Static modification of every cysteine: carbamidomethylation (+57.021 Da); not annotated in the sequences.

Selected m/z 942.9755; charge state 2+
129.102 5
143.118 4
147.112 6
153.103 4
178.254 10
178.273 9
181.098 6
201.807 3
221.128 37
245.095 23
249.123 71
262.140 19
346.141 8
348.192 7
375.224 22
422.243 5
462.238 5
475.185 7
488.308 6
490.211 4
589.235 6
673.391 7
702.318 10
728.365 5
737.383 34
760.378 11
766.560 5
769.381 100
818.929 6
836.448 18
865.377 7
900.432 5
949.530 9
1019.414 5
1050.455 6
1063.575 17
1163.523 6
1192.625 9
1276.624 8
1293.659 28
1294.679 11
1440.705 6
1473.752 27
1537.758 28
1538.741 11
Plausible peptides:
#1 TFVPM[+15.9949]TENIYNAIIDK	0.99
Modified residues: oxidation on M5 | Molecular formula: C85H133N19O27S | Theoretical neutral mass: 1883.9339 Da | Mass error: +1.3 ppm | Explained intensity: 78% | Bond coverage: 13 of 15 | Taxon: Mus musculus
Fragment ions:
129.102 5 y(1)-H2O
143.118 4 unassigned
147.112 6 y(1)
153.103 4 unassigned
178.254 10 unassigned
178.273 9 unassigned
181.098 6 unassigned
201.807 3 unassigned
221.128 37 a(2)
245.095 23 int(PM[+15.9949])
249.123 71 b(2)
262.140 19 y(2)
346.141 8 int(PM[+15.9949]T)
348.192 7 b(3)
375.224 22 y(3)
422.243 5 unassigned
462.238 5 unassigned
475.185 7 int(PM[+15.9949]TE)
488.308 6 y(4)
490.211 4 unassigned
589.235 6 unassigned
673.391 7 y(6)
702.318 10 unassigned
728.365 5 unassigned
737.383 34 y(13)-CH4SO++
760.378 11 y(13)-H2O++
766.560 5 unassigned
769.381 100 y(13)++
818.929 6 unassigned
836.448 18 y(7)
865.377 7 unassigned
900.432 5 unassigned
949.530 9 y(8)
1019.414 5 unassigned
1050.455 6 unassigned
1063.575 17 y(9)
1163.523 6 unassigned
1192.625 9 y(10)
1276.624 8 unassigned
1293.659 28 y(11)
1294.679 11 unassigned
1440.705 6 y(12)
1473.752 27 y(13)-CH4SO
1537.758 28 y(13)
1538.741 11 unassigned

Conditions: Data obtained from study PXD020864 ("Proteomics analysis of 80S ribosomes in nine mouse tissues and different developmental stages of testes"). The biological material was derived from Mus musculus. The sample: material: kidney; time: adult; extract: 80S ribosome (monosome) proteins. Digested with trypsin. For these measurements the instrument was Orbitrap Fusion Lumos and fragmentation was done by HCD.